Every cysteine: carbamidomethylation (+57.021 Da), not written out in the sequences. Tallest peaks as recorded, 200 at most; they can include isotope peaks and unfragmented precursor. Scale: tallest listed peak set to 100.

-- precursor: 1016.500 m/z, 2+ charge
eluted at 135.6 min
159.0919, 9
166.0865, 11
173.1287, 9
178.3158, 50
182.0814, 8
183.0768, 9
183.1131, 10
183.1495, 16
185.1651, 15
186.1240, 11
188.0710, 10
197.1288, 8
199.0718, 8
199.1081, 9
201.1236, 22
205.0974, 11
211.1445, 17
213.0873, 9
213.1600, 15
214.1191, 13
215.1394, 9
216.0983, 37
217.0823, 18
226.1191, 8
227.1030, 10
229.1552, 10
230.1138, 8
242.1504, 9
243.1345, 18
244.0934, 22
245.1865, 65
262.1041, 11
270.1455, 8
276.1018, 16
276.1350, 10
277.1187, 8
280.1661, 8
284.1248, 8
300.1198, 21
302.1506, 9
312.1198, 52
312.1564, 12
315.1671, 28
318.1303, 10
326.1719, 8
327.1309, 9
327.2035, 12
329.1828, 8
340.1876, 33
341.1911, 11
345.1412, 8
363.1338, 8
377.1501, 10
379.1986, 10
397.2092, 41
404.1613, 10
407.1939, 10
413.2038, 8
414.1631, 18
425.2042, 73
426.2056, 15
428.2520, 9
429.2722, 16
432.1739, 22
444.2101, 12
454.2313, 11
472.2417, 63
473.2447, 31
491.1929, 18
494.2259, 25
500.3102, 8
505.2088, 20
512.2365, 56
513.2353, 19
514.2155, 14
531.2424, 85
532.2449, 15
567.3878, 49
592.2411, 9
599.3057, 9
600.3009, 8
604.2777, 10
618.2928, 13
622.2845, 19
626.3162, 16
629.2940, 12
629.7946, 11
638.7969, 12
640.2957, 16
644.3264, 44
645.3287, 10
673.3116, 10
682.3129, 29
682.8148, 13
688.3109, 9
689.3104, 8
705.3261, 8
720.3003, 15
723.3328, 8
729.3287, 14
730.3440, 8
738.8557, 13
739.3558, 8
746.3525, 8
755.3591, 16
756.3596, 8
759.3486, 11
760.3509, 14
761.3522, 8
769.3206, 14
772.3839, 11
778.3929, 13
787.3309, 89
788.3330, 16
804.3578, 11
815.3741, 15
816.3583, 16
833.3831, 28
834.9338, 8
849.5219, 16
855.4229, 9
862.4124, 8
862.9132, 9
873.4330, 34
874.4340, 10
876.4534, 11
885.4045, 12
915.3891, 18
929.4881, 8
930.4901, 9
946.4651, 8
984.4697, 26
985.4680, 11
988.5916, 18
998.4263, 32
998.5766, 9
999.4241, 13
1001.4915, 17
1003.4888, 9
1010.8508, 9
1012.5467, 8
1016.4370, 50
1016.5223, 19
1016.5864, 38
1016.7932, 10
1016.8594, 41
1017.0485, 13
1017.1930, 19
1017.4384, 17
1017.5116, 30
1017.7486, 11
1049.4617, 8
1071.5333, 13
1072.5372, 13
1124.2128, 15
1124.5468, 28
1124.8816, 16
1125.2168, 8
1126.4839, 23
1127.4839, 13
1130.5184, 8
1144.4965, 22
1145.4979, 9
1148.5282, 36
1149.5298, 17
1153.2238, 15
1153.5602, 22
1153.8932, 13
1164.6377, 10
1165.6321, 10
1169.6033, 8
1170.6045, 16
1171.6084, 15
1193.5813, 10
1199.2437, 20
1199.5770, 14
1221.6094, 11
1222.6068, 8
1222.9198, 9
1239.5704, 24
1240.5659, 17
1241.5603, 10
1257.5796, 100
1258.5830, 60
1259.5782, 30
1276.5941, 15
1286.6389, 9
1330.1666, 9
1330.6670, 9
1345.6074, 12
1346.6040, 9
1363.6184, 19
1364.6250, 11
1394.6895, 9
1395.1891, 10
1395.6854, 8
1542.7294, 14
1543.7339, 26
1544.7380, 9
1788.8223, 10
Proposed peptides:
#1 (pyro)-QAELSQM(ox)QTQISETNVIL, 99%
PTMs: cyclisation to pyroglutamate on the N-terminus and oxidation on M7 | Matched intensity: 33% | Bonds covered: 10 of 17 | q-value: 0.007 | From protein: Keratin, type II cytoskeletal 1 (KRT1, P04264) | Protein's organism: Homo sapiens | Order not fixed by the main ion series: Q1-A2, T9-Q10, S12-V16
Peak labels: 245.1865 [y2 +IL] | 183.0768 [b2 +(pyro)-QA] | 312.1198 [b3 +E] | 425.2042 [b4 +L] | 512.2365 [b5 +S] | 640.2957 [b6 +Q] | 787.3309 [b7 +M(ox)] | 915.3891 [b8 +Q] | 1144.4965 [b10 +TQ] | 1257.5796 [b11 +I] | 407.1939 [b4-H2O] | 494.2259 [b5-H2O] | 622.2845 [b6-H2O] | 723.3328 [b7-CH4SO] | 769.3206 [b7-H2O] | 998.4263 [b9-H2O] | 1126.4839 [b10-H2O] | 1193.5813 [b11-CH4SO] | 1239.5704 [b11-H2O] | 284.1248 [a3] | 397.2092 [a4] | 300.1198 [internal-SET-H2O] | 315.1671 [internal-TNV] | 318.1303 [internal-SET] | 327.1309 [internal-ETN-H2O] | 327.2035 [internal-NVI] | 329.1828 [internal-LSQ] | 345.1412 [internal-ETN] | 363.1338 [internal-SQM(ox)] | 377.1501 [internal-M(ox)QT] | 404.1613 [internal-QM(ox)Q] | 428.2520 [internal-TNVI] | 432.1739 [internal-SETN] | 444.2101 [internal-ETNV] | 491.1929 [internal-SQM(ox)Q] | 505.2088 [internal-QM(ox)QT] | 426.2056 [b4 isotope] | 513.2353 [b5 isotope] | 788.3330 [b7 isotope] | 999.4241 [b9-H2O isotope] | 1127.4839 [b10-H2O isotope] | 1145.4979 [b10 isotope] | 1240.5659 [b11-H2O isotope] | 1241.5603 [b11-H2O 2nd isotope] | 1258.5830 [b11 isotope] | 1259.5782 [b11 2nd isotope]

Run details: Sample origin: Homo sapiens. Experimental condition: method: Orbitrap Fusion Lumos, chymotrypsin digest, EThcD. For digestion, chymotrypsin was used. MS/MS fragmentation: HCD.